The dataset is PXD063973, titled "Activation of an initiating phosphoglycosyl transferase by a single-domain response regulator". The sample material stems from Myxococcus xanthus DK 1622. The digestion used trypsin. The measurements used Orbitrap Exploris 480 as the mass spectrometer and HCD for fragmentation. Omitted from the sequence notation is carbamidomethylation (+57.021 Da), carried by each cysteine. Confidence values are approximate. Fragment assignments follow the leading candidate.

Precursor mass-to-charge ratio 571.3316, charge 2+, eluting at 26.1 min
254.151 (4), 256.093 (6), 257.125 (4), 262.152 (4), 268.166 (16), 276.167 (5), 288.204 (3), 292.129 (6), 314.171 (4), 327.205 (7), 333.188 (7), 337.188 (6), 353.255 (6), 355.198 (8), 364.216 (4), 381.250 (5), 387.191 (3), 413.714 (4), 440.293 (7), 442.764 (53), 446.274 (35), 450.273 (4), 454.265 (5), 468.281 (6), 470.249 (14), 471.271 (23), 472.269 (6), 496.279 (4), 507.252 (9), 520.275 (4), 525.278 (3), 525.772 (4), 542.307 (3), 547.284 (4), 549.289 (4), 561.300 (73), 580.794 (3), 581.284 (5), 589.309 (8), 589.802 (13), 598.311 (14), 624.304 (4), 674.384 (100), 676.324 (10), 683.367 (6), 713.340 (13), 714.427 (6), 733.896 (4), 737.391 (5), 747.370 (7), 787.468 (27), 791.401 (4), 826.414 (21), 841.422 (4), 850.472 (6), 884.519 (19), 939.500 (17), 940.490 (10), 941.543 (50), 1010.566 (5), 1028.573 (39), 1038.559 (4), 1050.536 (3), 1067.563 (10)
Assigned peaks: 276.17 y2 +TR, 446.27 y4 +GI, 561.30 y5 +D, 674.38 y6 +L, 787.47 y7 +I, 884.52 y8 +P, 442.76 y8 2+, 941.54 y9 +G, 471.27 y9 2+, 1028.57 y10 +S, 355.20 b4, 468.28 b5 +I, 1010.57 y10-H2O, 337.19 b4-H2O, 450.27 b5-H2O, 327.21 a4, 268.17 internal GPI, 381.25 internal GPIL, 496.28 internal PILDG
Proposed sequence: LSGPILDGITR [99%]
Chemical formula: C50H88N14O16
Share of listed intensity explained: 62%
From protein: Branched-chain-amino-acid aminotransferase (ilvE, Q1D827)
Species: Myxococcus xanthus
Measured neutral mass: 1140.649 Da
Cleavage: one end was not made by the enzyme
Order not shown by the fragments: G8-I9, T10-R11